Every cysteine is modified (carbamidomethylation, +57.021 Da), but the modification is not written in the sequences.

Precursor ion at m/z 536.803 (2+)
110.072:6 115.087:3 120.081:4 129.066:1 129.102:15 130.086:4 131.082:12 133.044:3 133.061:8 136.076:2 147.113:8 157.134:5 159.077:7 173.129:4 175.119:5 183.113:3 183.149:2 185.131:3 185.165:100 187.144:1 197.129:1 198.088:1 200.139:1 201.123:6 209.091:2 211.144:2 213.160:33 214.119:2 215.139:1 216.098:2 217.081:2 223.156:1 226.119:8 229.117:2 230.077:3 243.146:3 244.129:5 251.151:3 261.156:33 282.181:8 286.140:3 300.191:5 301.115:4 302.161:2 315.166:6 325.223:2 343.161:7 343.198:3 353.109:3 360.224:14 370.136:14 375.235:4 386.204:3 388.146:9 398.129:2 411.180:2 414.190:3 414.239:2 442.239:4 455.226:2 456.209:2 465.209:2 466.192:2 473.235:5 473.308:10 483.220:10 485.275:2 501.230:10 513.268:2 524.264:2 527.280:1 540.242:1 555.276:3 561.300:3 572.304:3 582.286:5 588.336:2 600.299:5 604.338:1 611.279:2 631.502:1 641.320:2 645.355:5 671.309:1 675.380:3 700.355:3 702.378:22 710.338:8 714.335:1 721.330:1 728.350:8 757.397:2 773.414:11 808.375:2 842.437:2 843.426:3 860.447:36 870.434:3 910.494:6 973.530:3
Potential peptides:
1) VLSAGGDLVNK, almost certain
Mods: none
Elemental formula: C46H81N13O16
Bonds covered: 10 of 10
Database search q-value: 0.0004
Residues the ladder does not order: none
Peak identities: 129.066 (internal AG); 129.102 (y1-H2O); 130.086 (y1-NH3); 131.082 (internal SA-CO); 147.113 (y1); 159.077 (internal SA); 173.129 (internal LS-CO); 183.113 (internal LS-H2O); 185.165 (a2); 198.088 (internal SAG-H2O); 201.123 (internal LS); 213.160 (b2); 214.119 (internal VN); 216.098 (internal SAG); 229.117 (internal DL); 230.077 (internal GGD); 243.146 (y2-H2O); 244.129 (y2-NH3); 261.156 (y2); 282.181 (b3-H2O); 286.140 (internal GDL); 300.191 (b3); 301.115 (internal AGGD); 343.161 (internal GGDL); 343.198 (y3-NH3); 360.224 (y3); 473.308 (y4); 485.275 (b6); 572.304 (a7); 582.286 (b7-H2O); 588.336 (y5); 600.299 (b7); 645.355 (y6); 702.378 (y7); 773.414 (y8); 842.437 (y9-H2O); 843.426 (y9-NH3); 860.447 (y9); 973.530 (y10)

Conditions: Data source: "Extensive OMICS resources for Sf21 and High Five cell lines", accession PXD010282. The study covers Spodoptera frugiperda and Trichoplusia ni. The sample: strain: Sf21; material: cells; extract: tryptic peptides, high pH reversed-phase prefractionated; method: MaxQuant Andromeda peak list, HCD FTMS. Digest: trypsin. The software merged each recognised isotope cluster into one peak at charge 1.